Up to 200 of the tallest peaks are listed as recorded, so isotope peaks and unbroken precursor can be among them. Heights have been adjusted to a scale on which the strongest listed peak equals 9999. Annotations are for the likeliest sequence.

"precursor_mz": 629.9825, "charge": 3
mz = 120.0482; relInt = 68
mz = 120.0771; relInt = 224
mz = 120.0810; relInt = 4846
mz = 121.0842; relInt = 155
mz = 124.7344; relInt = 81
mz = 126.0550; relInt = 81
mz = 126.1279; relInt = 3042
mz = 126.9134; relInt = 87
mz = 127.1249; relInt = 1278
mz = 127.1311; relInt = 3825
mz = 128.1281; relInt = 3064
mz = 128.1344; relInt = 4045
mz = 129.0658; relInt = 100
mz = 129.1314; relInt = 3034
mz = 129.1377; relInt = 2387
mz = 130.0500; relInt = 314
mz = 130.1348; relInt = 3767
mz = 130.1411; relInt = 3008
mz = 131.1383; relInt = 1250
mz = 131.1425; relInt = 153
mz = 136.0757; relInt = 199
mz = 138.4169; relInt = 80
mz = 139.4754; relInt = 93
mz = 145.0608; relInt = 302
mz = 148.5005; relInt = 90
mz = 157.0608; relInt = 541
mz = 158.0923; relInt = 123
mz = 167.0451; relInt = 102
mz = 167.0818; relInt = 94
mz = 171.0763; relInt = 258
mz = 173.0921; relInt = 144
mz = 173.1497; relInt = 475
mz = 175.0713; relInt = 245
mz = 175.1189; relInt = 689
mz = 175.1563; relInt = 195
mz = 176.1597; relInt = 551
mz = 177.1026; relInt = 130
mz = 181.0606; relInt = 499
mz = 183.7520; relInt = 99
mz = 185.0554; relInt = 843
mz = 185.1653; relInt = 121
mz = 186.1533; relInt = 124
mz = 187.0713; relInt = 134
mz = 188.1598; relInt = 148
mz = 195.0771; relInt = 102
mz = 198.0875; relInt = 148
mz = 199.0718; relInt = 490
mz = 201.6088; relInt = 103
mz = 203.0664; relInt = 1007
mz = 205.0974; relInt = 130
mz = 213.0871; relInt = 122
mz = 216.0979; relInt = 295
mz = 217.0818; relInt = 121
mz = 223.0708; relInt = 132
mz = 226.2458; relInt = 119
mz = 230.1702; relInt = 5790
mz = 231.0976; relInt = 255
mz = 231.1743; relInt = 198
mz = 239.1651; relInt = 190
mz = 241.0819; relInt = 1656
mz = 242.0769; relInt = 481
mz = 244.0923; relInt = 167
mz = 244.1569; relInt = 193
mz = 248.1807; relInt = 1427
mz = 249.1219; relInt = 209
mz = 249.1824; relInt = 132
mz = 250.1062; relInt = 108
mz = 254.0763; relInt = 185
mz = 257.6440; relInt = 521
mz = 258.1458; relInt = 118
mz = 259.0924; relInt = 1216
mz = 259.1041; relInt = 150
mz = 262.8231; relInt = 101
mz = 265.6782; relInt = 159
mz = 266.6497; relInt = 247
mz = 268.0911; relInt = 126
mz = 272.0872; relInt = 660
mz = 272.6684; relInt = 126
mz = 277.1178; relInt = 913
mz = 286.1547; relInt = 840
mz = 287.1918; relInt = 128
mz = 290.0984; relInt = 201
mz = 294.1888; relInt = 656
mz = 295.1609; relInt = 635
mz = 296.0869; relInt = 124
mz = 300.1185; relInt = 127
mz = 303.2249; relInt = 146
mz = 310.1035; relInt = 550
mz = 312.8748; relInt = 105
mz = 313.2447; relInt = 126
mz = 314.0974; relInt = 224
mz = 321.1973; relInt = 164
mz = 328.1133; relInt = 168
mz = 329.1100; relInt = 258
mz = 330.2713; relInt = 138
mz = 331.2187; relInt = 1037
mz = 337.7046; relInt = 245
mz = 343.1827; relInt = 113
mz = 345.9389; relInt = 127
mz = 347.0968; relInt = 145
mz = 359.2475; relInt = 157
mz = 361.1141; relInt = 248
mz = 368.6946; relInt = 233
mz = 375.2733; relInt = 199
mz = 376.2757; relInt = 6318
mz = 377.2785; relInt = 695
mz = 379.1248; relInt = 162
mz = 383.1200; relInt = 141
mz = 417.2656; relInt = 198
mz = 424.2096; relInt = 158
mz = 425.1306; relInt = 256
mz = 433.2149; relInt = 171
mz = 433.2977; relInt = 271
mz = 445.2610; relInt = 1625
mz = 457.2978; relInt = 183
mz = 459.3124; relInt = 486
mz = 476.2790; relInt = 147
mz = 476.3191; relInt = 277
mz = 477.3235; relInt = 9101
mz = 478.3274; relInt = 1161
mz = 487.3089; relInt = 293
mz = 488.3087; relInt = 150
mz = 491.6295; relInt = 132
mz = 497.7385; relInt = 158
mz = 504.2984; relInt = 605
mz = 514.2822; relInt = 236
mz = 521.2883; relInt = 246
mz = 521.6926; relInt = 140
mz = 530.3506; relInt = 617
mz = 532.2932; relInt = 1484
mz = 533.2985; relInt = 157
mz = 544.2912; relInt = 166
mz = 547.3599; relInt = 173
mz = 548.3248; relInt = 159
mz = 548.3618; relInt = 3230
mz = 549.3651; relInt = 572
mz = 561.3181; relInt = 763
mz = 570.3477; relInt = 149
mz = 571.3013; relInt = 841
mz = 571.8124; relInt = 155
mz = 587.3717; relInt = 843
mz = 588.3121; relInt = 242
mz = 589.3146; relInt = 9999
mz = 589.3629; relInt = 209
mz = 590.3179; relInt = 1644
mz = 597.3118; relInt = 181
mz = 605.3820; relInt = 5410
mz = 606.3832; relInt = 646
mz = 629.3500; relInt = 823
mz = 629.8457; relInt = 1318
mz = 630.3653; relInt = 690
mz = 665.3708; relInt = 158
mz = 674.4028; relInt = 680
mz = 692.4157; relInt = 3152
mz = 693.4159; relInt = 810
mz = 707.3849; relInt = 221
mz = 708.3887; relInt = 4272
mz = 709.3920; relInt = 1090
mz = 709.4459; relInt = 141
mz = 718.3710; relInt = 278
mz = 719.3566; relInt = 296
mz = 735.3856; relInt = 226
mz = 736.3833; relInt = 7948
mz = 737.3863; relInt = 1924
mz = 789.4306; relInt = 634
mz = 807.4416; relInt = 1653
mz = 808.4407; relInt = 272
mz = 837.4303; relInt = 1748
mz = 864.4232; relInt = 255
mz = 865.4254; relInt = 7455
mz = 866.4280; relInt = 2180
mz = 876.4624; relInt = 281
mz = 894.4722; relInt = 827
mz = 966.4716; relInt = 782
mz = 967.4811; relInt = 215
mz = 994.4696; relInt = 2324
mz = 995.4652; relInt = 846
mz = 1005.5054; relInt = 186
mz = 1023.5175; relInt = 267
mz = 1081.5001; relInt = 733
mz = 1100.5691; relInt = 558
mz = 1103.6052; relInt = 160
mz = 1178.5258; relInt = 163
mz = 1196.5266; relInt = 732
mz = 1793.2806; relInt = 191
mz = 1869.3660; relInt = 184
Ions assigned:
m/z 120.0810: F immonium
m/z 121.0842: F immonium isotope
m/z 126.1279: tag reporter
m/z 127.1249: tag reporter
m/z 127.1311: tag reporter
m/z 128.1281: tag reporter
m/z 128.1344: tag reporter
m/z 129.0658: internal-GA
m/z 129.1314: tag reporter
m/z 129.1377: tag reporter
m/z 130.1348: tag reporter
m/z 130.1411: tag reporter
m/z 131.1383: tag reporter
m/z 131.1425: tag reporter
m/z 145.0608: internal-SG
m/z 173.0921: internal-AT
m/z 175.0713: internal-SD-CO
m/z 177.1026: internal-GF-CO
m/z 185.0554: internal-SD-H2O
m/z 198.0875: internal-SGA-H2O
m/z 199.0718: internal-ES-H2O
m/z 203.0664: internal-SD
m/z 205.0974: internal-GF
m/z 216.0979: internal-SGA
m/z 217.0818: internal-ES
m/z 230.1702: whole tag
m/z 231.0976: internal-EE-CO
m/z 231.1743: whole tag isotope
m/z 239.1651: y2^2
m/z 241.0819: internal-EE-H2O
m/z 249.1219: internal-FE-CO
m/z 259.0924: internal-EE
m/z 259.1041: internal-NSG
m/z 265.6782: y3-H2O^2
m/z 272.0872: internal-SDS-H2O
m/z 277.1178: internal-FE
m/z 290.0984: internal-SDS
m/z 294.1888: y4-H2O^2
m/z 303.2249: a1
m/z 331.2187: b1
m/z 337.7046: y5-H2O^2
m/z 359.2475: y1-NH3
m/z 376.2757: y1
m/z 377.2785: y1 isotope
m/z 417.2656: a2
m/z 445.2610: b2
m/z 459.3124: y2-H2O
m/z 477.3235: y2
m/z 478.3274: y2 isotope
m/z 504.2984: a3
m/z 514.2822: b3-H2O
m/z 530.3506: y3-H2O
m/z 532.2932: b3
m/z 533.2985: b3 isotope
m/z 548.3618: y3
m/z 549.3651: y3 isotope
m/z 561.3181: a4
m/z 571.3013: b4-H2O
m/z 587.3717: y4-H2O
m/z 589.3146: b4
m/z 590.3179: b4 isotope
m/z 605.3820: y4
m/z 606.3832: y4 isotope
m/z 674.4028: y5-H2O
m/z 692.4157: y5
m/z 693.4159: y5 isotope
m/z 708.3887: a5
m/z 709.3920: a5 isotope
m/z 718.3710: b5-H2O
m/z 719.3566: b5-NH3
m/z 736.3833: b5
m/z 737.3863: b5 isotope
m/z 789.4306: y6-H2O
m/z 807.4416: y6
m/z 808.4407: y6 isotope
m/z 837.4303: a6
m/z 865.4254: b6
m/z 866.4280: b6 isotope
m/z 876.4624: y7-H2O
m/z 894.4722: y7
m/z 966.4716: a7
m/z 967.4811: a7 isotope
m/z 994.4696: b7
m/z 995.4652: b7 isotope
m/z 1005.5054: y8-H2O
m/z 1023.5175: y8
m/z 1081.5001: b8
m/z 1178.5258: b9-H2O
m/z 1196.5266: b9
Suggested sequence: [TMT6plex]-TNSGFEESDSGATK[TMT6plex] (high)
Mods: a TMT 6/10/11-plex tag on the N-terminus and a TMT 6/10/11-plex tag on K14
Formula: C73[13C]8H128N18[15N]2O31
Backbone bonds with an ion: 13 of 13
From protein: Serine/threonine-protein phosphatase 6 regulatory ankyrin repeat subunit B (ANKRD44, Q8N8A2)
Residues: 555-568
Precursor neutral mass: 1886.926 Da

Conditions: The biological material was derived from Homo sapiens. Sample conditions: material: lung tissue; clinical group: never-smoker lung adenocarcinoma without EGFR or ALK alteration; extract: tryptic peptides, high-pH reversed-phase fraction, global proteome; fraction: 18. Peptides were produced with trypsin as the protease. The measurements used Q Exactive as the mass spectrometer and HCD for fragmentation.